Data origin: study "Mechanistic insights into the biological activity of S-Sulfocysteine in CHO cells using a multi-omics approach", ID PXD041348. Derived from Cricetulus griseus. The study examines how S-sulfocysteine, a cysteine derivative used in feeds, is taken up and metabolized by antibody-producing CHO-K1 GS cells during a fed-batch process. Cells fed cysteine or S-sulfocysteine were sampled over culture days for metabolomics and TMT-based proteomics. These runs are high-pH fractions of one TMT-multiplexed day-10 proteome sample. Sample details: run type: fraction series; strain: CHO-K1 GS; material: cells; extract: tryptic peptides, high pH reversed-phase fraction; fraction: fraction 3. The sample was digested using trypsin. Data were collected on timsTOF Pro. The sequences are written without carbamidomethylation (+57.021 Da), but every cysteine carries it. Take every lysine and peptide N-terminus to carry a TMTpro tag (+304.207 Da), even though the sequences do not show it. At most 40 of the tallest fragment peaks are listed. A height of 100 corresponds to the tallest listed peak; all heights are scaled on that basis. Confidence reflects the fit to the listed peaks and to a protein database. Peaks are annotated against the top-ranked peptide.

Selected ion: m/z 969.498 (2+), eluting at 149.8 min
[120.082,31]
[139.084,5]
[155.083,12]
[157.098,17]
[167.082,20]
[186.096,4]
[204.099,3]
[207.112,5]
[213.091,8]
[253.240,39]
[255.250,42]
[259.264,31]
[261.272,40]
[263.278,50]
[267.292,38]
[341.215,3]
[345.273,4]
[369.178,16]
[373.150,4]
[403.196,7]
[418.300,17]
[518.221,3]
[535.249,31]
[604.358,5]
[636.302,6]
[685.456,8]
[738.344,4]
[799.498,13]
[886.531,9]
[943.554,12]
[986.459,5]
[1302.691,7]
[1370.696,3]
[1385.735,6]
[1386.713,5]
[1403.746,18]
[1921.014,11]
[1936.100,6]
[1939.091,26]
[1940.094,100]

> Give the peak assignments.
* 204.099 = y2
* 535.249 = y5
* 636.302 = y6
* 418.300 = b1
* 685.456 = b4
* 799.498 = b5
* 886.531 = b6
* 943.554 = b7
* 1302.691 = b10
* 1403.746 = b11
* 518.221 = y5-NH3
* 1385.735 = b11-H2O
* 1386.713 = b11-NH3
* 403.196 = int. PSFA
* 120.082 = immonium F

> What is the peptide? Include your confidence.
LPGINSGPDFTPSFAN
Confidence: 0.99